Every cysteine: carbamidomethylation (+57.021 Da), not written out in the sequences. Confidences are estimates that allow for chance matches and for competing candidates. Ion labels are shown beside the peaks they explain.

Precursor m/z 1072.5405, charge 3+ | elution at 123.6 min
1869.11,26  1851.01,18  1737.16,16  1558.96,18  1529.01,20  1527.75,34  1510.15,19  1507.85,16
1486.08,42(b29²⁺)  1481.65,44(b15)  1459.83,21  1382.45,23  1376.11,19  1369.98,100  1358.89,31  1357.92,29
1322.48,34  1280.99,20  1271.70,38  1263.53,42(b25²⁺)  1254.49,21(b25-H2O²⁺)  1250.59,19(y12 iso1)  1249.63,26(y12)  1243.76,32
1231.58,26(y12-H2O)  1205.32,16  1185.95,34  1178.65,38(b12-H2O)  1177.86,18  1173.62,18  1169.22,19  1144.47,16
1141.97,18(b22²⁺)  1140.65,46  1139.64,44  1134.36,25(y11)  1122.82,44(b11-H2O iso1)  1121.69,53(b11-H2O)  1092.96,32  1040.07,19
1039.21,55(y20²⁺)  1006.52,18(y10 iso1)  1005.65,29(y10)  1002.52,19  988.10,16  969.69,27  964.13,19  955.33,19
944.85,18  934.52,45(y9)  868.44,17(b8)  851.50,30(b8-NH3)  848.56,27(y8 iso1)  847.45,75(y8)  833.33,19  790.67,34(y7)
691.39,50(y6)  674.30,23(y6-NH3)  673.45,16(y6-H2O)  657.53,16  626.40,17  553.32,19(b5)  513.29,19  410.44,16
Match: ILVQVGEEATVGDAVCLIVDEASGVNSDEVK
Estimated confidence: fairly confident
Not ruled out: none close
Modified residues: only the fixed ones; Formula: C136H227N35O52S; Precursor error: +2.5 ppm; Explained intensity: 46%; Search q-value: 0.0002; Organism: Trypanosoma brucei

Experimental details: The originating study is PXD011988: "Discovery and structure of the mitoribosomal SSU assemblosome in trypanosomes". The sample analysed here came from Trypanosoma brucei brucei TREU927. Reduction (TCEP), alkylation (iodoacetamide), Lys-C and trypsin digestion, Sep-Pak tC18 cleanup; LC-MS/MS on LTQ Orbitrap Elite, 120,000 resolution MS1, ion trap fragmentation. Digestion of the proteins employed trypsin. The data come from LTQ Orbitrap Elite. Fragment m/z values are accurate only to about 0.5.